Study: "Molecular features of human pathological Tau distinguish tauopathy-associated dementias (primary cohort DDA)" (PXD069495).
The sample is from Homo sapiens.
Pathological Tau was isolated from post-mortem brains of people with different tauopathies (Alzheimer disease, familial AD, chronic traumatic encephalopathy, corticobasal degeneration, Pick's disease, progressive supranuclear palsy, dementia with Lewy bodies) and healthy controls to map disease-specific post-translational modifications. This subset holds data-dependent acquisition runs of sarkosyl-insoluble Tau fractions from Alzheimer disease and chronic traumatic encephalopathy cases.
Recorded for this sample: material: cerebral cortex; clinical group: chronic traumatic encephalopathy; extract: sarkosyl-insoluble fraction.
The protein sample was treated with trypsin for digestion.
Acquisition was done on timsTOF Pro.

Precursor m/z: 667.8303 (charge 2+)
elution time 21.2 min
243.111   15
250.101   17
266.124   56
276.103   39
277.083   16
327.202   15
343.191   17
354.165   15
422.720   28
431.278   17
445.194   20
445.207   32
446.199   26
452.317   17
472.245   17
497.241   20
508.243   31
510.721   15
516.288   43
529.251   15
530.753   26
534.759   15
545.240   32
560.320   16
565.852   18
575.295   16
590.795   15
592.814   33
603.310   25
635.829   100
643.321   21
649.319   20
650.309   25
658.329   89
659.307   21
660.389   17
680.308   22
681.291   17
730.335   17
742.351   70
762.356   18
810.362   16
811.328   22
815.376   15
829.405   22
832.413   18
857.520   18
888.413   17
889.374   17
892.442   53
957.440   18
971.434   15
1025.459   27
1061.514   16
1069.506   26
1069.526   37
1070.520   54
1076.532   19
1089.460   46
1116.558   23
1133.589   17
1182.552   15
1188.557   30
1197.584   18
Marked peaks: 266.12: b2 | 445.19: b7^2+ | 508.24: b4 | 545.24: b9^2+ | 575.30: y5-H2O | 659.31: precursor-NH3^2+ | 742.35: b6 | 810.36: y7-NH3 | 889.37: b7 | 892.44: y8-CH4SO | 1069.53: y9 | 1089.46: b9 | 1133.59: y10-CH4SO | 1188.56: b10 | 1197.58: y10
Proposed peptide: HQIEYAM[Oxidation]EAVK [98%]
Mods: oxidation on M7; Formula: C58H91N15O19S; Error: +9.3 ppm; Bond coverage: 7 of 10; Observed mass: 1333.646 Da